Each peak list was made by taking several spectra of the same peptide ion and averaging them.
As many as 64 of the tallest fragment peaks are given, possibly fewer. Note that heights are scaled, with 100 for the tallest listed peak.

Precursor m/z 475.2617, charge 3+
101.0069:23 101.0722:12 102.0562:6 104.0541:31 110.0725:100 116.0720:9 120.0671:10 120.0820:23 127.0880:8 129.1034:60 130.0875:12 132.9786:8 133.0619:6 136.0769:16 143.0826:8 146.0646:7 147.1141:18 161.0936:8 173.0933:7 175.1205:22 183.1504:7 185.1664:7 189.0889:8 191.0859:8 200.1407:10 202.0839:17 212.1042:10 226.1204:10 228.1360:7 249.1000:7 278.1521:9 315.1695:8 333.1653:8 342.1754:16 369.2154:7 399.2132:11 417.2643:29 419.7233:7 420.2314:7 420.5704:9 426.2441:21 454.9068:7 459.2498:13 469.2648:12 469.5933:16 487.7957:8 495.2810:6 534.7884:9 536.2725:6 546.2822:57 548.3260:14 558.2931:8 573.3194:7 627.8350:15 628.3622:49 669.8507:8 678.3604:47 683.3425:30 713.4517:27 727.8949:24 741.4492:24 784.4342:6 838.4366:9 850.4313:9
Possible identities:
* RFLPNLHSHRF (confidence 99%)
PTMs: none; Formula: C66H98N22O14; Calculated mass: 1422.7633 Da; Explained intensity: 39%; Source protein: Large ribosomal subunit protein bL28 (rpmB, P0A7M2); Residues: 28-38; Order not shown by the fragments: R1-L3, P4-N5, H9-F11
Labelled peaks:
459.2498	y3
546.2822	y4
683.3425	y5
342.1754	y5++
417.2643	b3
628.3622	b5
741.4492	b6
713.4517	a6
469.2648	precursor-H2O+++
469.5933	precursor-NH3+++
110.0725	immonium H
120.0820	immonium F

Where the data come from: The sample was sourced from Escherichia coli. Acquired with HCD fragmentation.